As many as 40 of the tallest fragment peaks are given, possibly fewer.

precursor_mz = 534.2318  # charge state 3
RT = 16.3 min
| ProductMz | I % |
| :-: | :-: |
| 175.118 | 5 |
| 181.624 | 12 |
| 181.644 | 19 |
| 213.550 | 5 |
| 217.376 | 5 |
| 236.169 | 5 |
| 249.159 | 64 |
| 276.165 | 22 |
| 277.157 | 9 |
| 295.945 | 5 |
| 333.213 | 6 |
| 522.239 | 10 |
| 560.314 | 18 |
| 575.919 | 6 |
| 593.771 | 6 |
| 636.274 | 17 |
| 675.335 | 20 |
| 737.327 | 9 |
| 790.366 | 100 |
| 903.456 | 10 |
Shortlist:
- ANHTPPDMTNMDTR	90%
Molecular formula: C63H101N21O24S2
Calculated monoisotopic mass: 1599.6770 Da
Error: -2.1 ppm
Intensity explained: 18%
Backbone bonds with an ion: 5 of 13
Taxon: Saccharomyces cerevisiae
Precursor neutral mass: 1599.674 Da
Residues the ladder does not order: A1-M8, M11-D12
Interpreted peaks: y1 = 175.118; y2 = 276.165; y4 = 522.239; y5 = 636.274; y6 = 737.327

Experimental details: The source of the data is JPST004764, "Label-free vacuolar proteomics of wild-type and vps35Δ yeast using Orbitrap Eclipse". The sample was taken from Saccharomyces cerevisiae. Recorded for this sample: strain: BY4741; material: isolated vacuoles; genotype: vps35 deletion; time: stationary phase. Proteins were cut into peptides with trypsin. Acquired on Orbitrap Eclipse with HCD.